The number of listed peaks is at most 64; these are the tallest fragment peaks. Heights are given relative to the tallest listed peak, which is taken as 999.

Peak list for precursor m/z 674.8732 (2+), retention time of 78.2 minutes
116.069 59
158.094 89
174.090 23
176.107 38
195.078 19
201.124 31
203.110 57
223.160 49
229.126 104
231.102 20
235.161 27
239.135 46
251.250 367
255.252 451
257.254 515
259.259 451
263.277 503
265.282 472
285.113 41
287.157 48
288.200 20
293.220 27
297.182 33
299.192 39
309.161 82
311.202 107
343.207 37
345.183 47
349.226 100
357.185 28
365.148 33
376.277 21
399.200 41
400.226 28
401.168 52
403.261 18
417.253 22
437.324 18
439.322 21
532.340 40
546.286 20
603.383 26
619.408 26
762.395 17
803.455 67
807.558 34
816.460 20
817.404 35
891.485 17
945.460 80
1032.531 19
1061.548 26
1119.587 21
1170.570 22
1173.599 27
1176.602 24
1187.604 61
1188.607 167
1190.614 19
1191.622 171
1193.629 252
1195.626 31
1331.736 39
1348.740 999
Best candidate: (tmtpro)-VQAAEEELR, probability 0.90
PTMs: a TMTpro tag on the N-terminus
Molecular formula: C51[13C]7H98N14[15N]2O20
Calculated mass: 1347.7319 Da
Error: -0.0 ppm
Cleavages seen: 5 of 8
Measured neutral mass: 1347.732 Da
Order not fixed by the main ion series: A4-E5, L8-R9
Peak identities: y2 at 288.200, y4 at 546.286, y7 at 817.404, y8 at 945.460, b2 at 532.340, b3 at 603.383, b5 at 803.455, b7 at 1061.548, y1-NH3 at 158.094, precursor at 1348.740

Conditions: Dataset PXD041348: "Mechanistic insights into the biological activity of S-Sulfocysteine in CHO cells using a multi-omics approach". Source species: Cricetulus griseus. Sample details: run type: fraction series; strain: CHO-K1 GS; material: cells; extract: tryptic peptides, high pH reversed-phase fraction; fraction: fraction 1. Protease for the digest: trypsin. Recorded on timsTOF Pro.